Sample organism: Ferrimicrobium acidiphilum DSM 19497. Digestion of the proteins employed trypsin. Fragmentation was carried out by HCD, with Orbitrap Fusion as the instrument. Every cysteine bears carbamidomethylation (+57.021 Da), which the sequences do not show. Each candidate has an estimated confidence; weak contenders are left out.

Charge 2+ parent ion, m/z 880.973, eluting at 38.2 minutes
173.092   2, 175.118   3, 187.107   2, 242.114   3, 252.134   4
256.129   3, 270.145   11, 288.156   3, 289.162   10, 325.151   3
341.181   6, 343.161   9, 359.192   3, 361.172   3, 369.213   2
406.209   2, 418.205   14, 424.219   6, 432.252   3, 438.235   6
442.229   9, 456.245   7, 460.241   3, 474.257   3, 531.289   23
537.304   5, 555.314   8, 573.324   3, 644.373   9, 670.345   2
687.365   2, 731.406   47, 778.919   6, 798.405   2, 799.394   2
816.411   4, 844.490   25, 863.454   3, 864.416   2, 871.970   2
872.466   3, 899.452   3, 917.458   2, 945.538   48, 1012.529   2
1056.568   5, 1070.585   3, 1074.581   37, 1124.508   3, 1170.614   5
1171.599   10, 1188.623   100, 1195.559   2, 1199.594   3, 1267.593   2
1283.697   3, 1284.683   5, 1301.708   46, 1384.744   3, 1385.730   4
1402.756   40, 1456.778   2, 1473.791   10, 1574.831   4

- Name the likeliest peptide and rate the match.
  VSTATLNETISIIQ[+0.9840]NR
Posterior probability: 98%
Could also be: -

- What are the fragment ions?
  y1 175.118 | y2 289.162 | y3 418.205 | y4 531.289 | y5 644.373 | y6 731.406 | y7 844.490 | y8 945.538 | y9 1074.581 | y10 1188.623 | y11 1301.708 | y12 1402.756 | y13 1473.791 | y14 1574.831 | b2 187.107 | b3 288.156 | b4 359.192 | b5 460.241 | b6 573.324 | b7 687.365 | b8 816.411 | b9 917.458 | y9-H2O 1056.568 | y10-H2O 1170.614 | y10-NH3 1171.599 | y11-H2O 1283.697 | y11-NH3 1284.683 | y12-H2O 1384.744 | y12-NH3 1385.730 | y13-NH3 1456.778 | y14-H2O^2+ 778.919 | b3-H2O 270.145 | b4-H2O 341.181 | b5-H2O 442.229 | b6-H2O 555.314 | b7-NH3 670.345 | b8-H2O 798.405 | b9-H2O 899.452 | b10-H2O 1012.529 | parent-H2O^2+ 871.970 | parent-NH3^2+ 872.466 | int TA 173.092 | int STAT 361.172

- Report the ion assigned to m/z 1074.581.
  At m/z 1074.581 the ion is y9, which denotes the last 9 residues (ETISIIQNR), charge 1+.

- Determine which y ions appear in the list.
  y1, y2, y3, y4, y5, y6, y7, y8, y9, y10, y11, y12, y13 and y14.

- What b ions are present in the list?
  b2, b3, b4, b5, b6, b7, b8 and b9.

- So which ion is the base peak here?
  m/z 1188.623 is y10: the last 10 residues (NETISIIQNR), charge 1+.